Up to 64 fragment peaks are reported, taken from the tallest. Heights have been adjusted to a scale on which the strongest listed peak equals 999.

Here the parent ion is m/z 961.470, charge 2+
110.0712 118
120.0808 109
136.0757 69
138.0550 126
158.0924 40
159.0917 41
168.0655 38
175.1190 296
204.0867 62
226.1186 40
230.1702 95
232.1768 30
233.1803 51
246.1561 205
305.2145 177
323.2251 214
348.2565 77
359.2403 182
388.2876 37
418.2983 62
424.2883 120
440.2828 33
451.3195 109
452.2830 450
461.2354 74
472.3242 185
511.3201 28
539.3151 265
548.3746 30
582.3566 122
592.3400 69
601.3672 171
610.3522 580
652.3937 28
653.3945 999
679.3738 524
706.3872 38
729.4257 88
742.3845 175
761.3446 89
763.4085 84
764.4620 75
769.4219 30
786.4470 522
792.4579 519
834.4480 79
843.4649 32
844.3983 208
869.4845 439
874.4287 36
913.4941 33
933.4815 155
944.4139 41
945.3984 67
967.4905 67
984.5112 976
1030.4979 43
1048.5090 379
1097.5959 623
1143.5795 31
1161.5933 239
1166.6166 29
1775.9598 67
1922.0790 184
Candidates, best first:
  [TMTpro]-FSAC[Trioxidation]IDM[Oxidation]GQELLAR 90%
Elemental formula: C74[13C]7H133N19[15N]2O28S2
Matched intensity: 59%
Bonds covered: 13 of 13
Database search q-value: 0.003
From protein: Spectrin beta chain, non-erythrocytic 2 (Sptbn2, Q9QWN8)
Location: 1963-1976
Species: Rattus norvegicus
Measured neutral mass: 1920.925 Da
Order taken from the database: none
Matched peaks: y(1)+ 175.1190, y(2)+ 246.1561, y(3)+ 359.2403, y(4)+ 472.3242, y(5)+ 601.3672, y(6)+ 729.4257, y(7)+ 786.4470, y(8)+ 933.4815, y(9)+ 1048.5090, y(10)+ 1161.5933, b(1)+ 452.2830, b(2)+ 539.3151, b(3)+ 610.3522, b(4)+ 761.3446, b(5)+ 874.4287, y(1)-NH3+ 158.0924, y(7)-NH3+ 769.4219, y(8)-CH4SO+ 869.4845, y(9)-CH4SO+ 984.5112, y(9)-H2O+ 1030.4979, y(10)-CH4SO+ 1097.5959, y(10)-H2O+ 1143.5795, b(3)-H2O+ 592.3400, a(1)+ 424.2883, a(2)+ 511.3201, a(3)+ 582.3566, imm(F) 120.0808, intact tag 305.2145

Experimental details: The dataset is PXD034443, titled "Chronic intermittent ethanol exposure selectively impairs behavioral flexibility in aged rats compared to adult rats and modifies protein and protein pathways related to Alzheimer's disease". The sample was sourced from Rattus norvegicus. Young adult (8 weeks) and aged (70 weeks) rats received ethanol or water by gavage every other day ten times, then were tested for spatial memory and behavioral flexibility. Hippocampal proteomes and phosphoproteomes were compared between ethanol- and water-treated rats within each age group using TMTpro multiplexing, with one plex per age group fractionated into many runs. Protease used: trypsin. Analysis was carried out on Q Exactive HF.